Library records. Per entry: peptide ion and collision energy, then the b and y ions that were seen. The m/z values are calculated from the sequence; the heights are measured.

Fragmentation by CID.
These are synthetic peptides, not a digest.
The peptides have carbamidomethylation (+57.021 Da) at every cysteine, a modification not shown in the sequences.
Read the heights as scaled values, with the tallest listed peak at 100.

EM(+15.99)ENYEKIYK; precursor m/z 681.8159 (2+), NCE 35
277.085:14 (b2) | 310.176:100 (y2) | 406.128:8 (b3) | 422.234:13 (y6(2+)) | 423.260:80 (y3)
470.689:1 (b7(2+)) | 479.256:14 (y7(2+)) | 520.171:5 (b4) | 527.232:4 (b8(2+)) | 543.777:23 (y8(2+))
551.355:78 (y4) | 608.763:12 (b9(2+)) | 617.295:44 (y9(2+)) | 812.277:2 (b6) | 843.461:2 (y6)
940.372:16 (b7) | 957.504:82 (y7) | 1053.456:23 (b8) | 1086.547:88 (y8) | 1216.519:34 (b9)

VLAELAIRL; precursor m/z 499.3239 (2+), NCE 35
213.160:13 (b2) | 284.197:4 (b3) | 288.203:12 (y2) | 393.248:3 (y7(2+)) | 401.287:12 (y3)
413.239:7 (b4) | 433.777:100 (b8(2+)) | 449.790:2 (y8(2+)) | 472.324:20 (y4) | 526.324:9 (b5)
585.408:12 (y5) | 597.361:10 (b6) | 710.445:7 (b7) | 714.451:9 (y6) | 785.488:37 (y7)
866.546:9 (b8) | 898.572:1 (y8)

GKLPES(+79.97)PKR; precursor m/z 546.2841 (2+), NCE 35
175.119:9 (y1) | 186.124:23 (b2) | 284.136:1 (y4(2+)) | 299.208:42 (b3) | 303.214:1 (y2)
348.657:8 (y5(2+)) | 396.261:9 (b4) | 397.184:21 (y6(2+)) | 400.267:29 (y3) | 453.726:79 (y7(2+))
459.228:2 (b8(2+)) | 517.773:2 (y8(2+)) | 525.303:21 (b5) | 567.265:13 (y4) | 692.302:1 (b6)
696.308:17 (y5) | 793.360:100 (y6) | 906.444:20 (y7) | 917.449:13 (b8)

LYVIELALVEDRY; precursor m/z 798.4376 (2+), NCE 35
277.155:8 (b2) | 338.182:11 (y2) | 376.223:8 (b3) | 453.209:19 (y3) | 489.307:6 (b4)
554.288:3 (y9(2+)) | 582.252:53 (y4) | 618.350:17 (b5) | 681.320:47 (y5) | 707.901:100 (b12(2+))
731.434:19 (b6) | 741.896:6 (y12(2+)) | 802.471:11 (b7) | 865.441:25 (y7) | 915.555:39 (b8)
978.525:14 (y8) | 1014.623:39 (b9) | 1107.568:14 (y9) | 1143.666:14 (b10) | 1220.652:8 (y10)
1258.693:6 (b11) | 1319.721:6 (y11) | 1414.794:6 (b12)

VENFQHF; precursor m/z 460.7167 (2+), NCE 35
166.086:5 (y1) | 229.118:38 (b2) | 303.145:8 (y2) | 343.161:7 (b3) | 346.661:5 (y5(2+))
378.177:13 (b6(2+)) | 411.182:3 (y6(2+)) | 431.204:9 (y3) | 490.230:3 (b4) | 578.272:14 (y4)
618.288:3 (b5) | 692.315:100 (y5) | 755.347:5 (b6) | 821.358:7 (y6)

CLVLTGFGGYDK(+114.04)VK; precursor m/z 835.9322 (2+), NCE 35
246.181:9 (y2) | 274.122:13 (b2) | 373.190:59 (b3) | 440.730:2 (y7(2+)) | 486.274:12 (b4)
488.319:14 (y3) | 514.264:17 (y8(2+)) | 542.775:38 (y9(2+)) | 587.322:19 (b5) | 593.299:30 (y10(2+))
603.346:14 (y4) | 644.344:7 (b6) | 649.841:9 (y11(2+)) | 699.375:25 (y12(2+)) | 713.345:3 (b12(2+))
755.917:5 (y13(2+)) | 762.879:16 (b13(2+)) | 766.409:9 (y5) | 791.412:29 (b7) | 823.431:20 (y6)
848.433:2 (b8) | 880.452:74 (y7) | 905.455:4 (b9) | 1027.521:29 (y8) | 1068.518:4 (b10)
1084.542:100 (y9) | 1183.545:6 (b11) | 1185.590:75 (y10) | 1298.674:51 (y11) | 1397.742:13 (y12)
1425.683:8 (b12) | 1524.752:14 (b13)

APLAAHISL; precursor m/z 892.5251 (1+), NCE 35
353.218:2 (b4) | 424.255:2 (b5) | 469.277:7 (y4) | 540.314:4 (y5) | 561.314:27 (b6)
611.351:10 (y6) | 674.398:100 (b7) | 724.435:4 (y7) | 761.430:21 (b8) | 821.488:1 (y8)

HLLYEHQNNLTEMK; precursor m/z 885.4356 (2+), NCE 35
251.150:4 (b2) | 278.153:12 (y2) | 364.234:12 (b3) | 407.196:12 (y3) | 425.210:1 (y7(2+))
508.244:21 (y4) | 527.298:14 (b4) | 557.769:3 (y9(2+)) | 575.275:17 (b9(2+)) | 621.328:4 (y5)
631.817:15 (b10(2+)) | 656.340:35 (b5) | 682.341:8 (b11(2+)) | 703.822:4 (y11(2+)) | 735.371:4 (y6)
746.863:63 (b12(2+)) | 760.364:64 (y12(2+)) | 793.399:21 (b6) | 812.383:35 (b13(2+)) | 816.906:50 (y13(2+))
849.413:100 (y7) | 921.458:6 (b7) | 977.472:19 (y8) | 1035.501:19 (b8) | 1114.531:91 (y9)
1149.544:5 (b9) | 1243.574:51 (y10) | 1262.628:35 (b10) | 1363.675:22 (b11) | 1406.637:92 (y11)
1492.718:46 (b12) | 1519.721:65 (y12) | 1623.758:6 (b13)

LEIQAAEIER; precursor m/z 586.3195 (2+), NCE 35
175.119:5 (y1) | 243.134:57 (b2) | 304.162:15 (y2) | 344.685:2 (y6(2+)) | 356.218:22 (b3)
408.714:8 (y7(2+)) | 417.246:25 (y3) | 465.256:90 (y8(2+)) | 484.277:22 (b4) | 529.777:6 (y9(2+))
546.288:38 (y4) | 555.314:30 (b5) | 617.325:76 (y5) | 626.351:18 (b6) | 688.362:100 (y6)
755.393:17 (b7) | 816.421:88 (y7) | 868.477:12 (b8) | 929.505:81 (y8) | 997.520:11 (b9)
1058.548:3 (y9)

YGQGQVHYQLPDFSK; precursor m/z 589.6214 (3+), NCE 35
221.092:10 (b2) | 297.150:4 (y5(2+)) | 349.151:9 (b3) | 381.213:15 (y3) | 406.172:2 (b4)
467.214:1 (b8(2+)) | 496.240:1 (y4) | 499.253:5 (y8(2+)) | 531.244:5 (b9(2+)) | 534.231:3 (b5)
567.783:10 (y9(2+)) | 593.293:6 (y5) | 617.317:16 (y10(2+)) | 633.299:1 (b6) | 681.346:6 (y11(2+))
693.826:9 (b12(2+)) | 706.377:5 (y6) | 709.857:100 (y12(2+)) | 767.360:1 (b13(2+)) | 770.358:4 (b7)
773.886:26 (y13(2+)) | 802.397:87 (y14(2+)) | 810.876:2 (b14(2+)) | 834.436:3 (y7) | 997.499:4 (y8)
1174.564:2 (b10)

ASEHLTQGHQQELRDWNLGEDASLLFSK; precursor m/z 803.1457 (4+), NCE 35
234.145:4 (y2) | 288.119:4 (b3) | 320.158:2 (b6(2+)) | 363.841:1 (b10(3+)) | 381.213:25 (y3)
384.188:2 (b7(2+)) | 406.527:4 (b11(3+)) | 412.698:2 (b8(2+)) | 425.178:12 (b4) | 440.742:6 (y8(2+))
449.541:5 (b12(3+)) | 481.228:17 (b9(2+)) | 487.236:6 (b13(3+)) | 494.297:21 (y4) | 505.264:4 (y9(2+))
533.774:7 (y10(2+)) | 538.262:31 (b5) | 539.269:12 (b14(3+)) | 545.257:31 (b10(2+)) | 577.612:20 (b15(3+))
584.297:8 (y15(3+)) | 590.316:11 (y11(2+)) | 607.381:20 (y5) | 609.286:20 (b11(2+)) | 621.992:5 (y16(3+))
639.310:20 (b6) | 647.338:10 (y12(2+)) | 665.006:25 (y17(3+)) | 673.808:32 (b12(2+)) | 677.652:100 (b17(3+))
694.413:54 (y6) | 707.692:24 (y18(3+)) | 715.347:95 (b18(3+)) | 730.350:31 (b13(2+)) | 734.354:48 (b19(3+))
740.378:27 (y13(2+)) | 750.378:62 (y19(3+)) | 765.451:77 (y7) | 767.368:38 (b7) | 777.368:73 (b20(3+))
796.064:13 (y20(3+)) | 797.891:1 (y14(2+)) | 808.400:2 (b14(2+)) | 815.711:64 (b21(3+)) | 824.390:12 (b8)
839.390:56 (b22(3+)) | 857.758:24 (y22(3+)) | 865.914:25 (b15(2+)) | 868.401:23 (b23(3+)) | 880.477:62 (y8)
891.440:96 (y23(3+)) | 906.095:27 (b24(3+)) | 929.135:58 (y24(3+)) | 932.484:54 (y16(2+)) | 943.790:31 (b25(3+))
958.954:20 (b16(2+)) | 961.449:52 (b9) | 974.821:73 (y25(3+)) | 992.813:21 (b26(3+)) | 997.005:21 (y17(2+))
1009.520:36 (y9) | 1015.975:57 (b17(2+)) | 1017.836:17 (y26(3+)) | 1021.823:25 (b27(3+)) | 1046.846:14 (y27(3+))
1061.034:25 (y18(2+)) | 1066.542:95 (y10) | 1072.517:46 (b18(2+)) | 1089.507:7 (b10) | 1101.028:30 (b19(2+))
1125.063:20 (y19(2+)) | 1165.549:18 (b20(2+)) | 1179.626:12 (y11) | 1193.593:2 (y20(2+)) | 1217.566:4 (b11)
1223.062:12 (b21(2+)) | 1258.581:6 (b22(2+)) | 1293.668:30 (y12) | 1302.097:5 (b23(2+)) | 1336.657:2 (y23(2+))
1346.608:7 (b12) | 1358.639:7 (b24(2+)) | 1393.199:4 (y24(2+)) | 1415.181:2 (b25(2+)) | 1459.692:5 (b13)
1479.748:5 (y13)

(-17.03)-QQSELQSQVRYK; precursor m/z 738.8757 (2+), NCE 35
240.098:5 (b2) | 310.176:18 (y2) | 327.130:17 (b3) | 454.751:2 (y7(2+)) | 456.173:38 (b4)
466.277:41 (y3) | 511.293:26 (y8(2+)) | 565.346:37 (y4) | 569.257:24 (b5) | 575.814:12 (y9(2+))
584.291:7 (b10(2+)) | 619.330:21 (y10(2+)) | 665.823:6 (b11(2+)) | 683.360:3 (y11(2+)) | 693.404:26 (y5)
697.315:16 (b6) | 780.436:100 (y6) | 784.347:12 (b7) | 908.495:60 (y7) | 912.406:2 (b8)
1011.474:12 (b9) | 1021.579:25 (y8) | 1150.621:4 (y9) | 1167.575:25 (b10) | 1237.654:2 (y10)
1330.639:15 (b11)

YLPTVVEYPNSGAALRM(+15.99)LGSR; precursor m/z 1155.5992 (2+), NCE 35
374.207:2 (b3) | 432.257:5 (y4) | 574.324:10 (b5) | 579.292:7 (y5) | 673.392:17 (b6)
735.393:2 (y6) | 754.886:100 (y14(2+)) | 802.435:12 (b7) | 819.407:7 (y15(2+)) | 848.477:5 (y7)
866.457:5 (b16(2+)) | 868.941:5 (y16(2+)) | 918.475:12 (y17(2+)) | 919.514:5 (y8) | 965.498:29 (b8)
968.999:2 (y18(2+)) | 990.551:12 (y9) | 996.517:5 (b18(2+)) | 1017.525:34 (y19(2+)) | 1025.027:7 (b19(2+))
1047.573:12 (y10) | 1062.551:12 (b9) | 1068.543:15 (b20(2+)) | 1074.068:15 (y20(2+)) | 1134.605:34 (y11)
1176.594:5 (b10) | 1263.626:5 (b11) | 1320.647:5 (b12) | 1345.700:17 (y13) | 1508.764:20 (y14)
1575.805:5 (b15) | 1637.806:7 (y15) | 1731.906:20 (b16) | 1878.942:7 (b17) | 1992.026:5 (b18)